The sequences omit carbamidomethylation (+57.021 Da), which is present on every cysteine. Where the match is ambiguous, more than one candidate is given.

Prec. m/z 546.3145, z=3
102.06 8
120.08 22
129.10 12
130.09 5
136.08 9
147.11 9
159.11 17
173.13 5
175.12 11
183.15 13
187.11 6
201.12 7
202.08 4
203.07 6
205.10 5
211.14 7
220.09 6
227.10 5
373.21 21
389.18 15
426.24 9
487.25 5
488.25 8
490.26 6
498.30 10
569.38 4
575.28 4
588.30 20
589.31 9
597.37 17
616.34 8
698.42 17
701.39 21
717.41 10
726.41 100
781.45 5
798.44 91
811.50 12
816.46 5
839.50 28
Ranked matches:
  IREVVELPLTNPEK | firm
PTMs: none
Elemental formula: C73H125N19O23
Calculated monoisotopic mass: 1635.9196 Da
Bonds covered: 9 of 13
Protein: Proteasome regulatory ATPase subunit 1 (Tb07.22O10.570, D6XKG7)
Location: 193-206
Taxon: Trypanosoma brucei
Identified fragments:
ion	m/z
y1	147.11
y3	373.21
y3++	187.11
y4	487.25
y5	588.30
y6	701.39
y7	798.44
b4	498.30
b5	597.37
b6	726.41
b7	839.50
y1-H2O	129.10
y1-NH3	130.09
a5	569.38
a6	698.42
a7	811.50
int. LP-CO	183.15
int. LP	211.14
int. PE	227.10
int. PLTN	426.24
Imm-E	102.06

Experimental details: Species of origin: Trypanosoma brucei. Sample details: material: cells; time: bloodstream form. Proteolysis: trypsin. Instrument for these spectra: Q Exactive. Multiply charged fragments may be listed at their singly charged m/z, since the data were charge-deconvoluted.